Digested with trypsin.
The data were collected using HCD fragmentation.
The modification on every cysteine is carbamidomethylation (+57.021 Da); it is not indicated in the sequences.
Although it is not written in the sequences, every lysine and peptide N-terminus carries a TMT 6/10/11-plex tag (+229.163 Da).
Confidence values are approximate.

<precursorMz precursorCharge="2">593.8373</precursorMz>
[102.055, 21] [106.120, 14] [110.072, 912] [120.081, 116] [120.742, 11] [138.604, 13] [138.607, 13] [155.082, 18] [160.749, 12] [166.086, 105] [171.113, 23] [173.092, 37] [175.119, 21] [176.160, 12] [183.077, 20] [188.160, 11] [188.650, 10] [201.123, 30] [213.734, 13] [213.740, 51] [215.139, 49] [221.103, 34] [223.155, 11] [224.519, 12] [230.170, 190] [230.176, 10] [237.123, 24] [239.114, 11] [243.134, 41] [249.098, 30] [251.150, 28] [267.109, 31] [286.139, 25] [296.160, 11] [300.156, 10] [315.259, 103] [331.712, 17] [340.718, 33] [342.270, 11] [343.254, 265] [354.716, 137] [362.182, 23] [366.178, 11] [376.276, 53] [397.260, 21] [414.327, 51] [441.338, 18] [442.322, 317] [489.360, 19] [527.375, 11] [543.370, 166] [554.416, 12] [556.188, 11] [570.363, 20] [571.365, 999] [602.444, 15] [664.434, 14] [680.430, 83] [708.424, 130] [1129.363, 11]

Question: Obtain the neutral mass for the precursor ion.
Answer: That works out to 1185.660 Da: (m/z − 1.00728) × 2.

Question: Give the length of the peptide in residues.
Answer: Its length is 8 residues.

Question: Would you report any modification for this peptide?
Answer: Nope.

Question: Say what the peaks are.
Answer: 571.365 -> b_3; 110.072 -> imm(H); 442.322 -> b_2; 343.254 -> b_1; 230.170 -> whole tag; 543.370 -> a_3; 354.716 -> b_4++; 708.424 -> b_4; 120.081 -> imm(F); 166.086 -> y_1; 315.259 -> a_1; 680.430 -> a_4; 414.327 -> a_2; 215.139 -> internal-LE-CO; 243.134 -> internal-LE; 267.109 -> internal-EH; 249.098 -> internal-EH-H2O; 251.150 -> internal-HL; 237.123 -> y_2; 102.055 -> imm(E); 239.114 -> internal-EH-CO; 223.155 -> internal-HL-CO; 366.178 -> internal-VEH

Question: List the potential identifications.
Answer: LVEHLEAF
Conf.: 95%

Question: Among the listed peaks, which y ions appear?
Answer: y1 and y2.

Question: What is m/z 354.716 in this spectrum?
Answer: At m/z 354.716: b_4++, corresponding to the first 4 residues (LVEH), charge 2+.